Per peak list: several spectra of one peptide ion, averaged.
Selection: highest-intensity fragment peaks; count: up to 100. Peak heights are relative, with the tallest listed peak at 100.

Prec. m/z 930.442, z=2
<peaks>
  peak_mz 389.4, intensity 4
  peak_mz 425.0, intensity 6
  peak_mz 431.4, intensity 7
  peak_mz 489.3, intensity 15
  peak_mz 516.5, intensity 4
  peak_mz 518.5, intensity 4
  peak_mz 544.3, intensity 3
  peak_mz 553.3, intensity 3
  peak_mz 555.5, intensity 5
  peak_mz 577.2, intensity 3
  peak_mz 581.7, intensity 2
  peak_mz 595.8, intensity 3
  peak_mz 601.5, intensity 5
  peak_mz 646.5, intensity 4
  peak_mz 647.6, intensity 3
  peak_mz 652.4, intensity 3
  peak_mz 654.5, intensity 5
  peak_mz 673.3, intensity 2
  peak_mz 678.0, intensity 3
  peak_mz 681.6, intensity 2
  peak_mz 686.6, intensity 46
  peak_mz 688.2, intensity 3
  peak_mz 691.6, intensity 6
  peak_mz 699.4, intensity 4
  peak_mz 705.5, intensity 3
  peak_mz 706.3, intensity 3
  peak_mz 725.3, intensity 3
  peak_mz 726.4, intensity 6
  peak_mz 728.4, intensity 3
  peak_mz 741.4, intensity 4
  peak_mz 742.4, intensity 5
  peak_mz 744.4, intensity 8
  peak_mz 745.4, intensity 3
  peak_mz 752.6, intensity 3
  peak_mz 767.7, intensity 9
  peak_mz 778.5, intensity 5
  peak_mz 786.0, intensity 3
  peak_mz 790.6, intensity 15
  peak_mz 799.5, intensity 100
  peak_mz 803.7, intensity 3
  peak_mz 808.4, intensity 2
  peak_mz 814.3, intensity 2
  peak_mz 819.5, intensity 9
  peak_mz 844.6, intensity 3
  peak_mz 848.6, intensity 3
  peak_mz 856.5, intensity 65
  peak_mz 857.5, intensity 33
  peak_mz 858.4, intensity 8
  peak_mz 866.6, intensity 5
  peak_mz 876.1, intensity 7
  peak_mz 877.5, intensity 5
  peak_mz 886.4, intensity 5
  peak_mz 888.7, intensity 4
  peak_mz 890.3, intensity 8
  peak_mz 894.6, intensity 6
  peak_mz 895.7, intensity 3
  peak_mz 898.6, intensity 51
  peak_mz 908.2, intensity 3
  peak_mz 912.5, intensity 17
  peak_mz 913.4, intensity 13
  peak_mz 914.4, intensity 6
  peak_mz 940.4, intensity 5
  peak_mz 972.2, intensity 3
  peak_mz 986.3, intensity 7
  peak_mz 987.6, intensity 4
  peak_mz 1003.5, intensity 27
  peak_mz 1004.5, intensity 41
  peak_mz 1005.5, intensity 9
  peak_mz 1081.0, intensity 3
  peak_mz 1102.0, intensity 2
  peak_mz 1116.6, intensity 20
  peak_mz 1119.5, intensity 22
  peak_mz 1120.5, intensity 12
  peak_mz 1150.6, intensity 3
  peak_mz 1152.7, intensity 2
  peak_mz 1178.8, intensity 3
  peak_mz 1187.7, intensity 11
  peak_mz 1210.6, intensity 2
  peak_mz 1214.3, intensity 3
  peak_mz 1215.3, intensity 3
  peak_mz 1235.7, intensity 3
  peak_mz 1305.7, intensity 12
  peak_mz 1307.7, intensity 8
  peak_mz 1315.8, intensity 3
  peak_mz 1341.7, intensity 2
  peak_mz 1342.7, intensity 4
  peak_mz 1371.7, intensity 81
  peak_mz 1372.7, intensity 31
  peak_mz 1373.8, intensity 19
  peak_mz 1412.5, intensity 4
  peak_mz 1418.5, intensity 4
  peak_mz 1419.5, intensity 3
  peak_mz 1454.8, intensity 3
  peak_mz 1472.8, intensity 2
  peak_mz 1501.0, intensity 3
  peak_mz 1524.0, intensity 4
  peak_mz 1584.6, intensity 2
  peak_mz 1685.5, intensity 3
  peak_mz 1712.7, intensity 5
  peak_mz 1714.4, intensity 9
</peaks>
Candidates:
* M[Oxidation]DPEPSALM[Oxidation]PLQELEK | 0.99
PTMs: oxidation on M1 and oxidation on M9; Theoretical neutral mass: 1858.8693 Da; Protein: Uncharacterized protein C1A4.11c (SPBC1A4.09c, O74342); Protein positions: 92-107; Order taken from the database: M1-D2, P3-E4, P5-S6, P10-L11, L14-K16
Annotation: 799.5 = y14^2, 1371.7 = y12, 856.5 = y7, 686.6 = y12^2, 1004.5 = b9, 1372.7 = y12 iso1, 1003.5 = y8, 1116.6 = y9, 790.6 = y14-18^2, 489.3 = b4, 1187.7 = y10, 1005.5 = b9 iso1, 744.4 = b7, 726.4 = b7-18, 389.4 = y3, 741.4 = y6-18, 518.5 = y4, 646.5 = y5, 1342.7 = b12, 1454.8 = b13-17, 745.4 = b7 iso1, 673.3 = b6

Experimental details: Species of origin: Schizosaccharomyces pombe. The fragmentation method was CID. The fragment scans are low resolution (about ±0.5 m/z).